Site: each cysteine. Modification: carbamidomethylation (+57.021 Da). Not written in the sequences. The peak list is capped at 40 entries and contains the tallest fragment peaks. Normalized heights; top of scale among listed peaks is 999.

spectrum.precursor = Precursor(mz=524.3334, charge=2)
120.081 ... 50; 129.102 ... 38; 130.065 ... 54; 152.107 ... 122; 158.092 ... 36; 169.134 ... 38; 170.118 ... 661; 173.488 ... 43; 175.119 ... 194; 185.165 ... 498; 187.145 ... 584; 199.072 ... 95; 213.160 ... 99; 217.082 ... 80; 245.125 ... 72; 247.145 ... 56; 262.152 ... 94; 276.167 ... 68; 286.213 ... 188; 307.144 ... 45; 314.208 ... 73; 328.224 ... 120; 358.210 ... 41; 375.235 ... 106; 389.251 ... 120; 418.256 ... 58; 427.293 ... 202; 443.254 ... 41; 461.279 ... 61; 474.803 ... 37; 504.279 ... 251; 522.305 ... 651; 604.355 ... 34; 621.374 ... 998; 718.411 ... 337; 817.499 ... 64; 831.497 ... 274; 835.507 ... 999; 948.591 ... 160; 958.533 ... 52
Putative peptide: VLK(+86.04)VFLSR (very likely, 90%)
Molecular formula: C50H86N12O12
Calculated monoisotopic mass: 1046.6488 Da
Error: +3.3 ppm
Share of listed intensity explained: 62%
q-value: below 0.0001
Protein match: Metabotropic glycine receptor (Gpr158, Q8C419)
Protein's organism: Mus musculus
Observed mass: 1046.652 Da
Interpreted peaks:
m/z 835.507: y6
m/z 621.374: y5
m/z 522.305: y4
m/z 185.165: a2
m/z 427.293: b3
m/z 175.119: y1
m/z 286.213: internal K(+86.04)V-CO
m/z 948.591: y7
m/z 328.224: internal LK(+86.04)
m/z 375.235: y3
m/z 213.160: b2
m/z 262.152: y2
m/z 314.208: internal K(+86.04)V
m/z 245.125: y2-NH3
m/z 817.499: y6-H2O
m/z 461.279: internal K(+86.04)VF
m/z 418.256: y6++
m/z 247.145: internal VF
m/z 120.081: Imm-F
m/z 358.210: y3-NH3
m/z 474.803: y7++
m/z 158.092: y1-NH3

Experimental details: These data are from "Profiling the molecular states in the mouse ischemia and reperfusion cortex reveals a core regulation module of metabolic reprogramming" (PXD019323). The origin of the sample is Mus musculus. Digested with trypsin. Acquisition: HCD on Q Exactive Plus.